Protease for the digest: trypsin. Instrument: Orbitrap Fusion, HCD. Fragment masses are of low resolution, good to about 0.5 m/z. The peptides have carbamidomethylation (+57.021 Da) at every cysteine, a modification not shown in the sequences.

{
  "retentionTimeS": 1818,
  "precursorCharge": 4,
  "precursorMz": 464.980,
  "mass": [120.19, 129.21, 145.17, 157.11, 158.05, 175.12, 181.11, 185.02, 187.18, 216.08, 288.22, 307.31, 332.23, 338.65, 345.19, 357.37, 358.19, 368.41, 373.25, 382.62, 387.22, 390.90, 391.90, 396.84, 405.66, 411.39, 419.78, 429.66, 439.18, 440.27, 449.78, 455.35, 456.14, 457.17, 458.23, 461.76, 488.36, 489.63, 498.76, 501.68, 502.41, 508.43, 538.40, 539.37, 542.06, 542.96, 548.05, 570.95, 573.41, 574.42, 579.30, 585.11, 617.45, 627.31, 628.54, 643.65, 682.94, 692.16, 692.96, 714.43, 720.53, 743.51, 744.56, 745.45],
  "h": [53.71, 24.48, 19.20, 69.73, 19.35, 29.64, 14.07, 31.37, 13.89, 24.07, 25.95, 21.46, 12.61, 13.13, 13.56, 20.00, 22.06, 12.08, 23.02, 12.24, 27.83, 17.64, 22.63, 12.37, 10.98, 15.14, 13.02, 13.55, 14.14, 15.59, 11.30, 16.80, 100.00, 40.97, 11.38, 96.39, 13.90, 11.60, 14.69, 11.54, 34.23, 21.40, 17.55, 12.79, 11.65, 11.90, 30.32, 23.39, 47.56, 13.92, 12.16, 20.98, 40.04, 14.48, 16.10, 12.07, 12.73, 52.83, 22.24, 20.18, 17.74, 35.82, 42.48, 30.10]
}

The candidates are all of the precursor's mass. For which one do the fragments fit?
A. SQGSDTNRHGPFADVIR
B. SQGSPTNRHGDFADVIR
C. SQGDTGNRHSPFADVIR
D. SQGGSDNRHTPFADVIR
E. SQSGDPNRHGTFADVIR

Answer: E
The b and y ion matches total 10 for A, 9 for B, 10 for C, 8 for D and 15 for E.

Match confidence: confident, 99%
Labelled peaks: y1 +R = 175.12 | y2 +I = 288.22 | y3 +V = 387.22 | y4 +D = 502.41 | y5 +A = 573.41 | y6 +F = 720.53 | y7++ +T = 411.39 | y9++ +HG = 508.43 | y11++ +NR = 643.65 | y12++ +P = 692.16 | y12+++ = 461.76 | y15+++ +SGD = 548.05 | b2 +SQ = 216.08 | y1-H2O = 157.11 | imm F = 120.19 | y5 isotope = 574.42